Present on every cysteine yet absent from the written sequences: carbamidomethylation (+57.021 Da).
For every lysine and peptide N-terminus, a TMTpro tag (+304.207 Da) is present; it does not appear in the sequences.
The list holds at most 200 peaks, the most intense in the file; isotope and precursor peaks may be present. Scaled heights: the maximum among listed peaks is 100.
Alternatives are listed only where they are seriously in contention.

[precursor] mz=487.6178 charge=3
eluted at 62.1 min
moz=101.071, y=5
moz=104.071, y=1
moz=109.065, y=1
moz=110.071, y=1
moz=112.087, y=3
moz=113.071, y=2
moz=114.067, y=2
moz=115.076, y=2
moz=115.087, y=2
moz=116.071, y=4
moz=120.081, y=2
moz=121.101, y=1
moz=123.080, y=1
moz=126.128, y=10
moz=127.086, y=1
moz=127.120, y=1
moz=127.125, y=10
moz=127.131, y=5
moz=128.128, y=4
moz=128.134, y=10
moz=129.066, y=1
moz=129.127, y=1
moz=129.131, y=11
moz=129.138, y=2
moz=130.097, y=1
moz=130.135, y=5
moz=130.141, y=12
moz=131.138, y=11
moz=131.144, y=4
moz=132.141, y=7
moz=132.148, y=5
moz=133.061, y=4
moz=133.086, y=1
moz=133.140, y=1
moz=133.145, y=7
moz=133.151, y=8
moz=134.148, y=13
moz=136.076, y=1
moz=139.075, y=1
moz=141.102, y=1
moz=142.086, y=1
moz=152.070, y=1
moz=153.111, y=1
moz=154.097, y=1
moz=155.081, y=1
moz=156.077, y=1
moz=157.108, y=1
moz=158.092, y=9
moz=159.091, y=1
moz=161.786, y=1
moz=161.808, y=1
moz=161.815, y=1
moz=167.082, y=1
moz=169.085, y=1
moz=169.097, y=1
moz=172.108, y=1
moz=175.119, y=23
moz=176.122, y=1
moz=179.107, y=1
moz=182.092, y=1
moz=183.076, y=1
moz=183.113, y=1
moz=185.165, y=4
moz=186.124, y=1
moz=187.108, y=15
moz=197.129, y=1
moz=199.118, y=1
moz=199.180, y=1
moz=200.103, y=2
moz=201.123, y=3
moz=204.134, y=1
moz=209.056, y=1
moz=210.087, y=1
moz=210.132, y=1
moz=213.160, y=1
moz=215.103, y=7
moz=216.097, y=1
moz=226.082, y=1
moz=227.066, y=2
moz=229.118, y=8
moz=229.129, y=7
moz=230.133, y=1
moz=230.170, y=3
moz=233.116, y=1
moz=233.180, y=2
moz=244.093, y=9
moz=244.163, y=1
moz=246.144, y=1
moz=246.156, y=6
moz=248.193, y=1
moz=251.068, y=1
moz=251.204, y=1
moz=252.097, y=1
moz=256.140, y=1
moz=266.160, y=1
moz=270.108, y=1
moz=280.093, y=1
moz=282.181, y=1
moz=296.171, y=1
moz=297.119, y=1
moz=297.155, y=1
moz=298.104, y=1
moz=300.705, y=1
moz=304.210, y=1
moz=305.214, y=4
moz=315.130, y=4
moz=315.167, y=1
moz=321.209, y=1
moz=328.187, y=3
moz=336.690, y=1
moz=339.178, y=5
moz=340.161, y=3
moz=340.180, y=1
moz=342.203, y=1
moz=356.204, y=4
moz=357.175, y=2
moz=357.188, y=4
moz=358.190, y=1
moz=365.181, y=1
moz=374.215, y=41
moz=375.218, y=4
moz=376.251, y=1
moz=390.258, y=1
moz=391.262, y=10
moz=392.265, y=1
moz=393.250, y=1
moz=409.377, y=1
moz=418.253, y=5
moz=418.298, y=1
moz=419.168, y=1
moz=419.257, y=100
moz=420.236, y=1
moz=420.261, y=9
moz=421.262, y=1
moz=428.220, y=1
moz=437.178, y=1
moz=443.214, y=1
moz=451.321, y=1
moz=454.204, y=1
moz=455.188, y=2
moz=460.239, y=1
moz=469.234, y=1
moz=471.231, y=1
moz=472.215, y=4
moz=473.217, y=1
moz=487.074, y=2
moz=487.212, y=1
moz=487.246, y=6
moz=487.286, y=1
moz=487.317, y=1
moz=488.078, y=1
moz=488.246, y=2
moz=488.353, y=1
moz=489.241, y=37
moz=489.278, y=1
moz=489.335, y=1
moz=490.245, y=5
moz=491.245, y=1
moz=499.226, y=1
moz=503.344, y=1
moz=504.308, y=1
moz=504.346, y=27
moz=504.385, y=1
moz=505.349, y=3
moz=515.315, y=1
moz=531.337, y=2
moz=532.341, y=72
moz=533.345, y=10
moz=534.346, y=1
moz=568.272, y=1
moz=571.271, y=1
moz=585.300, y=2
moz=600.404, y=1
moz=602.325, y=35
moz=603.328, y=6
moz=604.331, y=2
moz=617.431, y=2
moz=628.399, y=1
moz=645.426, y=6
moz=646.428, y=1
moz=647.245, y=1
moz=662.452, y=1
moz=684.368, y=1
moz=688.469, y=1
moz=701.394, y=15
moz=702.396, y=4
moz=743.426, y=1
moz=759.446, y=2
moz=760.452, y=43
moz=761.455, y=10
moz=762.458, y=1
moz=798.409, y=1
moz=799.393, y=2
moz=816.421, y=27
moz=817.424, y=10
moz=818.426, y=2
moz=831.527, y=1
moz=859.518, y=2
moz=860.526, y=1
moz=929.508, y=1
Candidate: NLLDVIDQAR
ID confidence: confident
Mods: only the fixed ones
Calculated monoisotopic mass: 1459.8319 Da
Source protein: Focal adhesion kinase 1 (PTK2, Q05397)
Location: 1033-1042
Protein's organism: Homo sapiens
Precursor neutral mass: 1459.832 Da
Order taken from the database: none
Fragment annotation: 419.257: b1, 532.341: b2, 760.452: b4, 374.215: y3, 489.241: y4, 602.325: y5, 504.346: a2, 816.421: y7, 175.119: y1, 701.394: y6, 187.108: internal-DV-CO, 134.148: reporter, 130.141: reporter, 131.138: reporter, 129.131: reporter, 533.345: b2 M+1, 126.128: reporter, 761.455: b4 M+1, 127.125: reporter, 128.134: reporter, 391.262: a1, 817.424: y7 M+1, 420.261: b1 M+1, 158.092: y1-NH3, 244.093: internal-DQ, 133.151: reporter, 229.118: internal-LD, 229.129: y2-NH3, 133.145: reporter, 132.141: reporter, 215.103: internal-DV, 645.426: b3, 246.156: y2, 603.328: y5 M+1, 127.131: reporter, 101.071: Imm-Q, 490.245: y4 M+1, 130.135: reporter, 132.148: reporter, 305.214: tag ion, 131.144: reporter, 472.215: y4-NH3, 185.165: internal-VI-CO, 315.130: internal-DQA, 702.396: y6 M+1, 128.128: reporter, 357.188: y3-NH3, 356.204: y3-H2O, 375.218: y3 M+1, 112.087: Imm-R-NH3, 505.349: a2 M+1, 328.187: internal-LDV, 201.123: internal-LD-CO, 859.518: b5, 799.393: y7-NH3, 617.431: a3, 129.138: reporter, 357.175: internal-IDQ, 200.103: internal-QA, 585.300: y5-NH3, 818.426: y7 M+2, 604.331: y5 M+2, 628.399: b3-NH3, 176.122: y1 M+1, 743.426: b4-NH3, 443.214: internal-DVID, 172.108: internal-QA-CO, 213.160: internal-VI, 515.315: b2-NH3, 157.108: y1-H2O, 762.458: b4 M+2, 798.409: y7-H2O, 646.428: b3 M+1, 831.527: a5, 860.526: b5 M+1, 929.508: y8, 534.346: b2 M+2, 342.203: internal-LLD, 127.120: reporter, 129.127: reporter, 684.368: y6-NH3, 421.262: b1 M+2, 392.265: a1 M+1, 491.245: y4 M+2, 230.133: y2-NH3 M+1, 471.231: y4-H2O, 358.190: y3-NH3 M+1, 216.097: internal-DQ-CO, 473.217: y4-NH3 M+1, 133.140: reporter

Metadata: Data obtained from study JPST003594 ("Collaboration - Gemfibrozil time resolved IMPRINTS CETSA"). Sampled organism(s): Homo sapiens. Conditions of this sample: strain: PC3; fraction: 12. The enzyme used for digestion was trypsin. Acquired on Q Exactive with HCD.